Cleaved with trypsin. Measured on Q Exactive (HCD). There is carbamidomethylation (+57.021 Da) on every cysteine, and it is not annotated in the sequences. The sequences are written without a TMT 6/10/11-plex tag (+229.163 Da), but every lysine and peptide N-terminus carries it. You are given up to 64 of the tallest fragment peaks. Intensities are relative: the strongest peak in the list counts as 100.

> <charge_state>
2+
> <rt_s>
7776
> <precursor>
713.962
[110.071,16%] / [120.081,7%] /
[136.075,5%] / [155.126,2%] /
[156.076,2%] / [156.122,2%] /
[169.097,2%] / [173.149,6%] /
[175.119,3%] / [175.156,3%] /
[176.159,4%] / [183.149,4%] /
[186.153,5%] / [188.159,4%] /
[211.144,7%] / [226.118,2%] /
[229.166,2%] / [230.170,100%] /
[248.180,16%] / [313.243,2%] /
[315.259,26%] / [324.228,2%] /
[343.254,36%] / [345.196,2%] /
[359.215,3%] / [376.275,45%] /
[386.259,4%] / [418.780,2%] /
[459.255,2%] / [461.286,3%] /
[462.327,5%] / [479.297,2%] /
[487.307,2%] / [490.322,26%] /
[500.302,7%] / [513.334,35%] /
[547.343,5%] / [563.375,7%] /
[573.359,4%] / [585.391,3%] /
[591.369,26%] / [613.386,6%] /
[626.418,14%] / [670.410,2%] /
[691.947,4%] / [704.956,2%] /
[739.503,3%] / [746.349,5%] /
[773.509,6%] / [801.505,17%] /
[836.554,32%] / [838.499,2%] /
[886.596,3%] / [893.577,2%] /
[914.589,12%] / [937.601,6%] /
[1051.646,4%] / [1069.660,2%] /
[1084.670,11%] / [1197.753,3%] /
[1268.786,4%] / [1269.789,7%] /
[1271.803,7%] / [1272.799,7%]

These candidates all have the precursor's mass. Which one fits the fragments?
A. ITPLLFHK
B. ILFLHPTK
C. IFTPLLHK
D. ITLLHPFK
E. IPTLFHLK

C
Totals of matched b and y ions: 6 for A, 4 for B, 14 for C, 4 for D and 6 for E.

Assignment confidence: firm
Fragment matches: {"110.071": "imm. H", "120.081": "imm. F", "183.149": "int PL-CO", "211.144": "int PL", "230.170": "intact tag", "315.259": "a1", "324.228": "int PLL", "343.254": "b1", "376.275": "y1", "418.780": "y5 2+", "461.286": "int PLLH", "462.327": "a2", "490.322": "b2", "513.334": "y2", "563.375": "a3", "573.359": "b3-H2O", "591.369": "b3", "626.418": "y3", "670.410": "b4-H2O", "704.956": "precursor-H2O 2+", "739.503": "y4", "773.509": "a5", "801.505": "b5", "836.554": "y5", "886.596": "a6", "914.589": "b6", "937.601": "y6", "1051.646": "b7", "1084.670": "y7"}